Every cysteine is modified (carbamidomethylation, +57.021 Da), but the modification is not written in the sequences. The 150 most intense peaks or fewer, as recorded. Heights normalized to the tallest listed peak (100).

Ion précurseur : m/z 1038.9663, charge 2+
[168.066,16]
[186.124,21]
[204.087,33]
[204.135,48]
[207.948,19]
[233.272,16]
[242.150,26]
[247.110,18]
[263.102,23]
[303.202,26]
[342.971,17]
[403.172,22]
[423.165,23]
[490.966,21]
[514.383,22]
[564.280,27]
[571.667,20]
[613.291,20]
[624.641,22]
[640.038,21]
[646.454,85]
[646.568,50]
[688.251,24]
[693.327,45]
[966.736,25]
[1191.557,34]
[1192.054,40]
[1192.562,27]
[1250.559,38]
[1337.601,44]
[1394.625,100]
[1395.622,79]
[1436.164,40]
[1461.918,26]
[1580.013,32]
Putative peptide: FDYSGIGSSDGNLAECTVGK
Confidence: probable
Mods: only the fixed ones | Calculated mass: 2075.9106 Da | Error: +3.6 ppm | Intensity explained: 39% | Cleavages seen: 8 of 19 | Protein match: Palmitoyl-protein thioesterase ABHD10, mitochondrial (Abhd10, Q6PE15) | Protein positions: 101-120 | Measured neutral mass: 2075.918 Da
Peak identities: y2-H2O (186.124), y2 (204.135), b2 (263.102), y3 (303.202), y5 (564.280), y6 (693.327), y12 (1250.559), y13 (1337.601), y14 (1394.625), y14 iso1 (1395.622)

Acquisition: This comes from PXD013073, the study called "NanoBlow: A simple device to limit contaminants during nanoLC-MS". The biological material was derived from Mus musculus. Recorded for this sample: material: brain tryptic digest; dose: 100 ng peptide injected. Cleavage enzyme: trypsin. Instrument and fragmentation method: Q Exactive, HCD.